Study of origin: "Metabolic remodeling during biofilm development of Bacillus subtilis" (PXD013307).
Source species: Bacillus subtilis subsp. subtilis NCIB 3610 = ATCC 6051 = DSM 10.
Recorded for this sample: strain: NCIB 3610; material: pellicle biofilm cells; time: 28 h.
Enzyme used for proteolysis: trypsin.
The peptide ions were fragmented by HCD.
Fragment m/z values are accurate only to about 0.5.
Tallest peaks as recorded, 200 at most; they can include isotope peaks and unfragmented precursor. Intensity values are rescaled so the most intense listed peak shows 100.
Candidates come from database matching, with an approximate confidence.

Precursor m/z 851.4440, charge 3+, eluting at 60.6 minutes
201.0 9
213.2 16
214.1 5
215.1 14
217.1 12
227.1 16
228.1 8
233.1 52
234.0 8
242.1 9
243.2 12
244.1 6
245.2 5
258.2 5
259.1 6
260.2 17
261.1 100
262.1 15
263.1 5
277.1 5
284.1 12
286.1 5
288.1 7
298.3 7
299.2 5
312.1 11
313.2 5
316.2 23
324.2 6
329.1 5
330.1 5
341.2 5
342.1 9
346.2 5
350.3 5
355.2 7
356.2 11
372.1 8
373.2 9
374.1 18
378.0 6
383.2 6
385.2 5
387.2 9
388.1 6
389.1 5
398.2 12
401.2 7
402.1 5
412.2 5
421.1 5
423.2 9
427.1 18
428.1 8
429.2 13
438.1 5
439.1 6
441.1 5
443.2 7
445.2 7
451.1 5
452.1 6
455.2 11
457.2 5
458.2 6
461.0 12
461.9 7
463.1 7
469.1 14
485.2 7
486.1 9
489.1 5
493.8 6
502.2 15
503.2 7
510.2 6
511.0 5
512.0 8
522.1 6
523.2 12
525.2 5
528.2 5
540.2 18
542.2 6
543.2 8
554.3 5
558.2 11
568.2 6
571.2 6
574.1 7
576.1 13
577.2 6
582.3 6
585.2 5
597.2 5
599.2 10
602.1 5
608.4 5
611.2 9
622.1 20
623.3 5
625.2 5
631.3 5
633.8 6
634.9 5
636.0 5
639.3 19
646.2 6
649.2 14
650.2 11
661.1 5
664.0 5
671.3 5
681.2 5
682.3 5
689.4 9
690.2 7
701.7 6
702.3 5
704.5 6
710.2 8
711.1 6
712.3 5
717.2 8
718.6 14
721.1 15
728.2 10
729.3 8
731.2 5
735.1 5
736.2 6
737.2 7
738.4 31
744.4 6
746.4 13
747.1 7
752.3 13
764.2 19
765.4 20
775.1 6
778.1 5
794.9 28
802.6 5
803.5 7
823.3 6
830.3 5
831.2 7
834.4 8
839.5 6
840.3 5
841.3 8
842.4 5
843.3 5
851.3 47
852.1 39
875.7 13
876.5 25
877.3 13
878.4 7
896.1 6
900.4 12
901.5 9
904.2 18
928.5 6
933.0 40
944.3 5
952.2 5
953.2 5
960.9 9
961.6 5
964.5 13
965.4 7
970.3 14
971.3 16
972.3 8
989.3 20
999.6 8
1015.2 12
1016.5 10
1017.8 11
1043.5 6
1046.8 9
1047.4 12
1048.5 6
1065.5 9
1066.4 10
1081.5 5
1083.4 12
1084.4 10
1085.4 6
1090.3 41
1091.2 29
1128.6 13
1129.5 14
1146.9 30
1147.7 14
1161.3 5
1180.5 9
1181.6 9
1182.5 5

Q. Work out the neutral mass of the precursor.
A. 2551.310 Da. Working: subtract the proton mass 1.00728 from the m/z, then multiply by 3.

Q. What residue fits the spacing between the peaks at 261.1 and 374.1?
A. A residue mass of 113.1, that of leucine or isoleucine (L/I), matches the observed gap of 113.0.

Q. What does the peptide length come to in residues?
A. 22 residues long.

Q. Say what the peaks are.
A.
y2: 260.2
y3: 373.2
y4: 502.2
y5: 631.3
y6: 744.4
y8: 900.4
y10: 1128.6
y17^2: 989.3
y18^2: 1046.8
y19^2: 1090.3
b2: 261.1
b3: 374.1
b5: 576.1
b6: 689.4
y2-H2O: 242.1
b5-H2O: 558.2
a2: 233.1
b3-H2O or y3-NH3: 356.2
y20^2 or b20^2: 1146.9
b5 iso1: 577.2
y8 iso1: 901.5

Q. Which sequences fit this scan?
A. MEISDIIYGQHHIDGVLEELIK
P(correct): 99%

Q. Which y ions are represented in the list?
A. y2, y3, y4, y5, y6, y8, y10, y17, y18 and y19.

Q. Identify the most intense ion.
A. The peak at m/z 261.1 is b2: the first 2 residues (ME), charge 1+.

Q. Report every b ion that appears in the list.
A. b2, b3, b5 and b6.

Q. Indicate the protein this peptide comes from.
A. Uncharacterized protein YdhJ (ydhJ, O05502), residues 1 to 22.